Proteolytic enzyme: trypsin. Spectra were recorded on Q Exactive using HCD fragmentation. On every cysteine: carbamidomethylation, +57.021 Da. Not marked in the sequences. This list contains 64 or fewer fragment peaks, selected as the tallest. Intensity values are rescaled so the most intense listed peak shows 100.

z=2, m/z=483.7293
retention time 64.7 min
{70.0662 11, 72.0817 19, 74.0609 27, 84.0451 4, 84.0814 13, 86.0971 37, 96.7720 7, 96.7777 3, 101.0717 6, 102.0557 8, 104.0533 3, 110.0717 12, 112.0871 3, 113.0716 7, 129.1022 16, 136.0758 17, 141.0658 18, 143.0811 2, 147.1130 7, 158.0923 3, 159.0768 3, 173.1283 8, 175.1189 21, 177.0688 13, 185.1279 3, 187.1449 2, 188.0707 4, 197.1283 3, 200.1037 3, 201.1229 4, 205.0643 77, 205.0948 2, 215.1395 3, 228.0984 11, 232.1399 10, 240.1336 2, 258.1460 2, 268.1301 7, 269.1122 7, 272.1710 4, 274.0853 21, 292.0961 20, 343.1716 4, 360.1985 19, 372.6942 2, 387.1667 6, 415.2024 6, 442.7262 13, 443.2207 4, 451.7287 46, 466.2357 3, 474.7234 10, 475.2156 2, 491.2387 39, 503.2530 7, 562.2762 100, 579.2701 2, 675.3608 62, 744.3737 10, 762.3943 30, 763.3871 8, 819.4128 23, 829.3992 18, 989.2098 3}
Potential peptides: {"M[Oxidation]GSIAMQGR": "near certain"}
Formula: C37H67N13O13S2 | Calculated monoisotopic mass: 965.4423 Da | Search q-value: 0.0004 | Order not fixed by the main ion series: none
Fragment assignments:
562.28 → y5
205.06 → b2
675.36 → y6
451.73 → p-CH4SO(2+)
491.24 → y4
86.10 → imm(L/I)
762.39 → y7
819.41 → y8
175.12 → y1
274.09 → b3-H2O
292.10 → b3
360.20 → y3
141.07 → b2-CH4SO
177.07 → a2
228.10 → b3-CH4SO
474.72 → p-H2O(2+)
232.14 → y2
173.13 → internal-SI-CO
101.07 → imm(Q)
387.17 → b4-H2O
201.12 → internal-SI
84.05 → imm(Q-NH3)
343.17 → y3-NH3
185.13 → internal-IA
112.09 → imm(R-NH3)
158.09 → y1-NH3
104.05 → imm(M)
240.13 → internal-GSI-H2O
372.69 → y7-H2O(2+)
258.15 → internal-GSI
475.22 → p-NH3(2+)